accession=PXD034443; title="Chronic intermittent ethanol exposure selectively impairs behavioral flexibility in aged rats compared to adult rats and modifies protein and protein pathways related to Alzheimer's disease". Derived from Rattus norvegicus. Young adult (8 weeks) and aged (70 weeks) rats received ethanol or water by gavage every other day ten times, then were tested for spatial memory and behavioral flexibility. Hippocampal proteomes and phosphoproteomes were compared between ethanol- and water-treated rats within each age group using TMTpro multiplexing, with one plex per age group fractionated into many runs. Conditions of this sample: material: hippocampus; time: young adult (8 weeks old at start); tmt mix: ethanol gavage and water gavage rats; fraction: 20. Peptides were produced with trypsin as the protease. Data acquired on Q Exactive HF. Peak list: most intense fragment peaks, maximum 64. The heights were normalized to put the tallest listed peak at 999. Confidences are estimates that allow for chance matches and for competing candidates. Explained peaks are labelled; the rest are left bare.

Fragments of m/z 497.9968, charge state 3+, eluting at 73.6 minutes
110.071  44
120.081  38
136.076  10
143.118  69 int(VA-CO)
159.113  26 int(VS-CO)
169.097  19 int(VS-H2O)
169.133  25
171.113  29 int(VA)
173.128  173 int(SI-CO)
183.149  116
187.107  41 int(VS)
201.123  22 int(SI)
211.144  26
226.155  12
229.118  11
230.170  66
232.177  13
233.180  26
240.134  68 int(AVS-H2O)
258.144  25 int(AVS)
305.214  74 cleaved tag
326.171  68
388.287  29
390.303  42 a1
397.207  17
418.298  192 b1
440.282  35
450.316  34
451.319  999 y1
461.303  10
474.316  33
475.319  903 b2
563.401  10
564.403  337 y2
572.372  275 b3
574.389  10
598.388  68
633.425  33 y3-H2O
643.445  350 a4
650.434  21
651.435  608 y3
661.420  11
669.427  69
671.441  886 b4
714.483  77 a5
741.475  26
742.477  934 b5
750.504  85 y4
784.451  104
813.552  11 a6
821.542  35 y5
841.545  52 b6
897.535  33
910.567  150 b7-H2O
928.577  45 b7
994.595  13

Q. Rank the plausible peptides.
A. (tmtpro)-LGPVAVSIK(tmtpro) (prob. 99%)

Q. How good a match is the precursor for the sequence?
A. The calculated m/z is 497.9967, so the error is +0.3 ppm.